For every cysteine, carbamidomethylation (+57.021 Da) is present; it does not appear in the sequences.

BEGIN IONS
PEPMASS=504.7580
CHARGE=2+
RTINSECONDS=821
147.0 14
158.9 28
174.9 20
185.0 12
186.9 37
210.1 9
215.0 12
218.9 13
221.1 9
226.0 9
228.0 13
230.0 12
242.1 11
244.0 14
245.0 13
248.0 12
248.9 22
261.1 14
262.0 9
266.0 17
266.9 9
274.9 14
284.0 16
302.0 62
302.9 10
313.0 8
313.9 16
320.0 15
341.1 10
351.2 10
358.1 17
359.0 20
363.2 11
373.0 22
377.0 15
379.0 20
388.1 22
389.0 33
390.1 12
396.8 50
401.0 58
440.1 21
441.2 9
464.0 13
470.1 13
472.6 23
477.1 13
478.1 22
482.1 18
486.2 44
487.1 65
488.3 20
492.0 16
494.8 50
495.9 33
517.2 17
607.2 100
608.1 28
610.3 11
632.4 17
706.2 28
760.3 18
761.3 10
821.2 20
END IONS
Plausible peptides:
#1 M[Oxidation]TQDELKK	0.90
Modified residues: oxidation on M1
Formula: C41H73N11O16S
Calculated mass: 1007.4957 Da
Matched intensity: 13%
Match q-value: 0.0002
Source protein: Ribose-5-phosphate isomerase A (rpiA, P0A7Z2)
Protein positions: 1-8
Taxon: Escherichia coli
Observed mass: 1007.501 Da
Order not fixed by the main ion series: M1-T2
Peak identities:
| m/z | ion |
|---|---|
| 147.0 | y1 |
| 221.1 | a2 |
| 248.9 | b2 |
| 274.9 | y2 |
| 359.0 | b3-H2O |
| 377.0 | b3 |
| 388.1 | y3 |
| 492.0 | b4 |
| 517.2 | y4 |
| 760.3 | y6 |
| 761.3 | y6 isotope |

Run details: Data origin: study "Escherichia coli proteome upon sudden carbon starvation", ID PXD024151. The material is from Escherichia coli. Recorded for this sample: material: cells. Proteins were cut into peptides with trypsin. Instrument: LTQ Orbitrap Elite; fragmentation: CID. Fragment m/z values are accurate only to about 0.5.